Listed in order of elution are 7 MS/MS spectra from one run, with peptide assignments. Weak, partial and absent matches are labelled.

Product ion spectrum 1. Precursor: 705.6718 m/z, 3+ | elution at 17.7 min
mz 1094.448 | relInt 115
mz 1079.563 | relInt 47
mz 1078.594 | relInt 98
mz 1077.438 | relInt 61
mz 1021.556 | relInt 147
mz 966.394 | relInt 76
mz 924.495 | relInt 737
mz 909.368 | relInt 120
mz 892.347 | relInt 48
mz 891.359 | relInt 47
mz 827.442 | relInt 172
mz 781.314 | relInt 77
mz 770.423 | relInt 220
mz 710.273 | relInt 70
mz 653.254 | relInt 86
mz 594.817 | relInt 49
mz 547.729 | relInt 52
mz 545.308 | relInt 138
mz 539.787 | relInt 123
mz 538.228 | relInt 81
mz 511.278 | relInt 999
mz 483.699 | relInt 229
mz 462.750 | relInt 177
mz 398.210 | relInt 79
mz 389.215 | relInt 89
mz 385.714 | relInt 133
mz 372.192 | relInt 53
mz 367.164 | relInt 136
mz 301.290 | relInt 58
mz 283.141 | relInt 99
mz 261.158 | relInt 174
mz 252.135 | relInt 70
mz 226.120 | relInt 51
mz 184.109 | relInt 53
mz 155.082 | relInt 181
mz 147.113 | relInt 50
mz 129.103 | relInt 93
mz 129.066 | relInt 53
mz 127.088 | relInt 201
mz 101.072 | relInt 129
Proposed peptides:
1. GAPGPDGNN(deam)GAQGPPGPQGVQGGK (fairly confident)
2. GAPGPDGN(deam)NGAQGPPGPQGVQGGK (doubtful)
PTMs: deamidation on N9
Elemental formula: C87H135N29O33
Calculated monoisotopic mass: 2113.9777 Da
Intensity explained: 84%
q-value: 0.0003
Order taken from the database: G1-A2, P5-N9, G10-A11, P17-Q18, G19-V20
Peak annotations for the first candidate: 101.072 a2, 127.088 PG-28 internal, 129.066 b2, 129.103 y1-18, 147.113 y1, 155.082 PG internal, 226.120 b3, 252.135 PGP internal, 261.158 y3, 283.141 b4, 367.164 PGPD internal, 372.192 y4-17, 385.714 y8^2+, 389.215 y4, 462.750 y10^2+, 511.278 y11^2+, 538.228 PGPDGN internal, 539.787 y12^2+, 545.308 y6, 770.423 y8, 781.314 b9, 827.442 y9, 891.359 b11-18, 892.347 b11-17, 909.368 b11, 924.495 y10, 1021.556 y11, 1077.438 b13-17, 1094.448 b13

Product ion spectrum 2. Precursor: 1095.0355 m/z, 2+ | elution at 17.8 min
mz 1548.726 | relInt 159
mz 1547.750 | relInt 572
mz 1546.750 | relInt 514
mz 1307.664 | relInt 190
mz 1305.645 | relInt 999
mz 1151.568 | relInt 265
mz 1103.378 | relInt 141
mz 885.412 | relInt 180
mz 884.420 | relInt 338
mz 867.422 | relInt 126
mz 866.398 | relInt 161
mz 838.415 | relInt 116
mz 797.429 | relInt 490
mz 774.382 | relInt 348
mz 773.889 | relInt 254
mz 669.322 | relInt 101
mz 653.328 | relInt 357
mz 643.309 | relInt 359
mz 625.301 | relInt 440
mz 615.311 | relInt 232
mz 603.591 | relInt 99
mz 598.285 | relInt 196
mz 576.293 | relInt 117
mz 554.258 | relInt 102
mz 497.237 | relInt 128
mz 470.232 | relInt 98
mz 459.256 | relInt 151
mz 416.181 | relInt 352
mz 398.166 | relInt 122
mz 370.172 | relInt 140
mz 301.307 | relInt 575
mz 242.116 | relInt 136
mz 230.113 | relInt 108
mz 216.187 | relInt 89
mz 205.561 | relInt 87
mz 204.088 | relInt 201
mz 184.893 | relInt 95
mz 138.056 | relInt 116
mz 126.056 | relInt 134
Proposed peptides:
1. GETGAVGAP(ox)GAPGPP(ox)GSP(ox)GPAGPTGK (doubtful)
Peak annotations: 230.113 TGA internal, 242.116 GAP(ox) internal, 398.166 b5-18, 416.181 b5, 459.256 y5, 497.237 b6-18, 554.258 b7-18, 576.293 y13^2+, 615.311 a8, 625.301 b8-18, 643.309 b8, 653.328 y15^2+, 773.889 y18^2+, 797.429 y9, 866.398 b11-18, 867.422 y10-17, 884.420 b11, 1151.568 y13, 1305.645 y15, 1546.750 y18, 1547.750 y18 iso1

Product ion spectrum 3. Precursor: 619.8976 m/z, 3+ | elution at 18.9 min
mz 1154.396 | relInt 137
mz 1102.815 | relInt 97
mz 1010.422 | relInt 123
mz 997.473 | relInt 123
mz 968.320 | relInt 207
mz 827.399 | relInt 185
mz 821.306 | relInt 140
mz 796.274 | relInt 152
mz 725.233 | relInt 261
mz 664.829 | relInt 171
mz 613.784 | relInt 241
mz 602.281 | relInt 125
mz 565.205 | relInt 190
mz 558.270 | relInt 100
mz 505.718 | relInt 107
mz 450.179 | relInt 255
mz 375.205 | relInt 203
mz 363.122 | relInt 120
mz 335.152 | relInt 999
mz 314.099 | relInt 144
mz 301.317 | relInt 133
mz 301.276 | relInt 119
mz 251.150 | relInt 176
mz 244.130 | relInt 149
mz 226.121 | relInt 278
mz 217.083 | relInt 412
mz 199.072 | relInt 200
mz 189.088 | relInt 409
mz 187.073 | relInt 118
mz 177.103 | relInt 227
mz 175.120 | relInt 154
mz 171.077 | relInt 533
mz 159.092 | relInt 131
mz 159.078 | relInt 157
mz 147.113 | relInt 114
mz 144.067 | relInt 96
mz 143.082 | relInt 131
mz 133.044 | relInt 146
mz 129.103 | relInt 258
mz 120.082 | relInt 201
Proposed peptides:
1. N(deam)TDEDKWGDAC(cam)DN(deam)C(cam)R (fairly confident)
PTMs: deamidation on N1, carbamidomethylation on C11, deamidation on N13 and carbamidomethylation on C14
Elemental formula: C71H104N22O33S2
Calculated monoisotopic mass: 1856.6578 Da
Intensity explained: 54%
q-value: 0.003
Order taken from the database: N1-T2, D3-K6, G8-D9
Peak annotations: 133.044 immonium C(cam), 159.078 DA-28 internal, 159.092 immonium W, 175.120 y1, 187.073 DA internal, 189.088 a2, 199.072 b2-18, 217.083 b2, 244.130 DK internal, 314.099 b3-18, 335.152 y2, 363.122 y5^2+, 450.179 y3, 565.205 y4, 725.233 y5, 796.274 y6, 821.306 y13^2+, 968.320 y8, 1154.396 y9

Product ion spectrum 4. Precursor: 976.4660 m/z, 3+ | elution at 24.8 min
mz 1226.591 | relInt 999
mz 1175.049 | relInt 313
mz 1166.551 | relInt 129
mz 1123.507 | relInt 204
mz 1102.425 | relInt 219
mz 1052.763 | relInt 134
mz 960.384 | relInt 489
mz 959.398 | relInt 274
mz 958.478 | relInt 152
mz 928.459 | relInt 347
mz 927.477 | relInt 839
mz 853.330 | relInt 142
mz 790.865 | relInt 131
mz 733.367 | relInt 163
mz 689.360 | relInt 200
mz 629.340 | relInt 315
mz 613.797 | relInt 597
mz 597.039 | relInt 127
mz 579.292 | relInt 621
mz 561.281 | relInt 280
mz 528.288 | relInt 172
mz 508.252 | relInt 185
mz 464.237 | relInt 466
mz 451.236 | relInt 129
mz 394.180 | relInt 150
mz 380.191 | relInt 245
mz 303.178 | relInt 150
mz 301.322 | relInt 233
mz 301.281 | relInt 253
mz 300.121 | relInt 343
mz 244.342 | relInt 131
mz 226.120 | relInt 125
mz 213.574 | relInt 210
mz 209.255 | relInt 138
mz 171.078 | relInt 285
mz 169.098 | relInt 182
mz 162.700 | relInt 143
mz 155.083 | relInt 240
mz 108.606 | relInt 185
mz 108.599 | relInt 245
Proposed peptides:
1. GPPGAAGAPGPQGFQGPAGEP(ox)GEP(ox)GQTGPAGAR (tentative)
Peak annotations: 155.083 b2, 169.098 AP internal, 171.078 P(ox)G internal, 226.120 PQ internal, 300.121 GEP(ox) internal, 303.178 y3, 380.191 b5, 451.236 b6, 464.237 y10^2+, 508.252 b7, 528.288 y6, 561.281 b8-18, 579.292 b8, 613.797 y13^2+, 629.340 y7, 733.367 b10, 790.865 y17^2+, 927.477 y10, 958.478 b12, 1166.551 y25-17^2+, 1175.049 y25^2+, 1226.591 y13

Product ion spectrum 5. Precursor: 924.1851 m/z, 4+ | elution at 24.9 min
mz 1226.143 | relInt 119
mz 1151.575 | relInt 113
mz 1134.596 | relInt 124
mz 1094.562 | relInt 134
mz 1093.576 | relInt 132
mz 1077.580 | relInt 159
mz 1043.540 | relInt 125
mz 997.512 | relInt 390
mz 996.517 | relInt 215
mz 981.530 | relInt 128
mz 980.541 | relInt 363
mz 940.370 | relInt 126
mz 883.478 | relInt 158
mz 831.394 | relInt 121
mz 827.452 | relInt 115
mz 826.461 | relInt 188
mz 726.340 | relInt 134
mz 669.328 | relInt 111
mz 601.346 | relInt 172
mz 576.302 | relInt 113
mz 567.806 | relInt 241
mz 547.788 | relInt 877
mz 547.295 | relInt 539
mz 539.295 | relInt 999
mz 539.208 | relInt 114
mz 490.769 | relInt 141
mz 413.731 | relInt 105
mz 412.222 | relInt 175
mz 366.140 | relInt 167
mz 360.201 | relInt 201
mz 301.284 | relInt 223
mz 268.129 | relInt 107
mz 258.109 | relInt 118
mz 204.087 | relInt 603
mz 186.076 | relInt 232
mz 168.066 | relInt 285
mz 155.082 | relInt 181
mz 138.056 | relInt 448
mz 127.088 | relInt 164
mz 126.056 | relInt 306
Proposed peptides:
1. AGEP(ox)GLQGPAGPP(ox)GEKGEP(ox)GDDGPSGAEGPPGPQGLAGQR (doubtful)
Peak annotations: 258.109 b3, 268.129 GPP(ox) internal, 360.201 y3, 412.222 P(ox)GLQ internal, 413.731 y8^2+, 490.769 y10^2+, 539.295 y11^2+, 567.806 y12^2+, 601.346 y6, 669.328 b7, 726.340 b8, 826.461 y8, 831.394 b18^2+, 883.478 y9, 980.541 y10, 1077.580 y11, 1134.596 y12

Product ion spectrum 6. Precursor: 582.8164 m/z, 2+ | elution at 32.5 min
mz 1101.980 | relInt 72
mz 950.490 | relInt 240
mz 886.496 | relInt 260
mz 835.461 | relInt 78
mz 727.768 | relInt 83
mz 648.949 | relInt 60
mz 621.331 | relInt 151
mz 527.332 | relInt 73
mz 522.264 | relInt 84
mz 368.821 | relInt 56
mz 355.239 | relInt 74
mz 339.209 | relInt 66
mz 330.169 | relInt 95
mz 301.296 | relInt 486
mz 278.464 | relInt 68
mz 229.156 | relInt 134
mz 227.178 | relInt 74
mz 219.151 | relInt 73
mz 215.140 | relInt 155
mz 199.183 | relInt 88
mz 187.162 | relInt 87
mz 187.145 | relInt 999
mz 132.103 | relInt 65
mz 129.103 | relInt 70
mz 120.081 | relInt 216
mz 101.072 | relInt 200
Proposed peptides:
1. TIDTIVDM(ox)IK (fairly confident)
PTMs: oxidation on M8
Elemental formula: C50H89N11O18S
Calculated monoisotopic mass: 1163.6108 Da
Intensity explained: 52%
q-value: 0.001
Order taken from the database: T1-I2, T4-I5, D7-K10
Peak annotations: 129.103 y1-18, 187.145 a2, 215.140 b2, 330.169 b3, 522.264 y4, 621.331 y5, 835.461 y7, 886.496 y8-64, 950.490 y8

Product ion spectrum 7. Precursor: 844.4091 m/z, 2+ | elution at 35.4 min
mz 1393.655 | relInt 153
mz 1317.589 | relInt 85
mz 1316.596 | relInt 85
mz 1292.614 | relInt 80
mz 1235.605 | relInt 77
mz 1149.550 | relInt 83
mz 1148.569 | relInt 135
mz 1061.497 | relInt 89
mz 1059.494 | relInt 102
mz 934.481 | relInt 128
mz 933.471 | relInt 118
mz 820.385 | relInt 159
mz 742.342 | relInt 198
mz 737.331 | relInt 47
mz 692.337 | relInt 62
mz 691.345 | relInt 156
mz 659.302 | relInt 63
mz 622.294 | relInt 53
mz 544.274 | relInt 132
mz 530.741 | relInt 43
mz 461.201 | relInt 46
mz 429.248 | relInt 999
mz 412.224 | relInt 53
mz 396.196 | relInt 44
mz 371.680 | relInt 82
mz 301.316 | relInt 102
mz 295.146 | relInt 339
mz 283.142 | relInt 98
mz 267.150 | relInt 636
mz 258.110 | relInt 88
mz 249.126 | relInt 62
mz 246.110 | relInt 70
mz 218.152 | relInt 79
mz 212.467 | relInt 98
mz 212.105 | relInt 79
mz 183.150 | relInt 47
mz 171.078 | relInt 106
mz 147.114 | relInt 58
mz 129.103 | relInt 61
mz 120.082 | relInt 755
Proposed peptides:
1. FFTGSSQLEFDPNAK (confident)
PTMs: none
Elemental formula: C77H110N18O25
Calculated monoisotopic mass: 1686.7890 Da
Intensity explained: 76%
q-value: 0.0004
Order taken from the database: S6-Q7, P12-N13
Peak annotations: 120.082 immonium F, 129.103 y1-18, 147.114 y1, 212.105 PN internal, 218.152 y2, 246.110 TGS internal, 249.126 FT internal, 267.150 a2, 283.142 PNA internal, 295.146 b2, 396.196 b3, 412.224 y4-17, 429.248 y4, 544.274 y5, 691.345 y6, 737.331 b7-18, 820.385 y7, 933.471 y8, 934.481 y8 iso1, 1148.569 y10, 1235.605 y11, 1292.614 y12, 1393.655 y13

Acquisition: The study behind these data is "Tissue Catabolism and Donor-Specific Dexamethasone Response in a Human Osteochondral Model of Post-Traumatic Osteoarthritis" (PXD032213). Material from Homo sapiens was analysed. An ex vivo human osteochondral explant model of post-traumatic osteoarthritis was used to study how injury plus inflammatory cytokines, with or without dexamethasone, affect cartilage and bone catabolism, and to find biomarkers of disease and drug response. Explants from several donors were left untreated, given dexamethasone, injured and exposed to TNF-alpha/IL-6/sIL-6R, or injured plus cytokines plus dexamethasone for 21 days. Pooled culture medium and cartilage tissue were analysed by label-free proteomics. The sample: material: explant culture medium; clinical group: normal (Collins grade 0-1); treatment: no treatment; time: pooled medium days 3-21; medium: low-glucose phenol red-free DMEM. Protease for the digest: trypsin. Mass spectrometer: Q Exactive HF-X. Fragmentation method: HCD.